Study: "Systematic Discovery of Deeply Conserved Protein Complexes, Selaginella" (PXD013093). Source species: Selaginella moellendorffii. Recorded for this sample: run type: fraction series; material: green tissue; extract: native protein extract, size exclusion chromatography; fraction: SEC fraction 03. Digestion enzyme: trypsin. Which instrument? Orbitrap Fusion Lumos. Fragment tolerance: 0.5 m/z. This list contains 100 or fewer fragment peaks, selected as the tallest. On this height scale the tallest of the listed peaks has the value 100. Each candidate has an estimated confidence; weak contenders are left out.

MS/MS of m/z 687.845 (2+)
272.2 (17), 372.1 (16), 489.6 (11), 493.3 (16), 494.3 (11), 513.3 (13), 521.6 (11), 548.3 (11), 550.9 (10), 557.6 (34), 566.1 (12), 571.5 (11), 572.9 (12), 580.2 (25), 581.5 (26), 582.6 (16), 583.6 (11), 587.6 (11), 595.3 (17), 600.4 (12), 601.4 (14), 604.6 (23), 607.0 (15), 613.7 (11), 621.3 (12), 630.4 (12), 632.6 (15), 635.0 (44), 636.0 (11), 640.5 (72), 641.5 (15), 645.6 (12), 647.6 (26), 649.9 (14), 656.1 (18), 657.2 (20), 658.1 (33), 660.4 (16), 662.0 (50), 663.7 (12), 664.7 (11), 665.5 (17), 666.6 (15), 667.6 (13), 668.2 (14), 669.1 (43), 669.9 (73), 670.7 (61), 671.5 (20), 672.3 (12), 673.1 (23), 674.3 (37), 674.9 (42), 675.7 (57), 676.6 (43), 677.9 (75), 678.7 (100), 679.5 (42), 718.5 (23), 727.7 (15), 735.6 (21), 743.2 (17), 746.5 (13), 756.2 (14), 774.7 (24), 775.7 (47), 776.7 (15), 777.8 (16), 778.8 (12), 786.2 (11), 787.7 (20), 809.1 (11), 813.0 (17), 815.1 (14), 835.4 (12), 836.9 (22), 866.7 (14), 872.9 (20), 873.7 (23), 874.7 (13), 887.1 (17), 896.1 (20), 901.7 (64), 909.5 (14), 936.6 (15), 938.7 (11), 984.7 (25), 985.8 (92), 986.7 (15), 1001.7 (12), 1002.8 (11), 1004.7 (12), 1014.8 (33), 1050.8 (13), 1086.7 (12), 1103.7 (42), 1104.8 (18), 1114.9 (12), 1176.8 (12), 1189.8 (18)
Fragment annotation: y(2) +PR (272.2) | y(6) (640.5) | y(7) +M[Oxidation] (787.7) | y(8) +N (901.7) | y(9) +L (1014.8) | y(10)++ +V (557.6) | b(7) (735.6) | b(10) +PGD (1004.7) | b(11) +V (1103.7) | b(6)-NH3 (571.5) | b(7)-NH3 (718.5) | b(11)-NH3 (1086.7) | parent-H2O++ (678.7) | y(6) 13C (641.5) | b(11) 13C (1104.8)
Shortlist:
1) GGFVLNM[Oxidation]PGDVPR - confident
Mods: oxidation on M7
Calculated monoisotopic mass: 1373.6762 Da
Precursor neutral mass: 1373.675 Da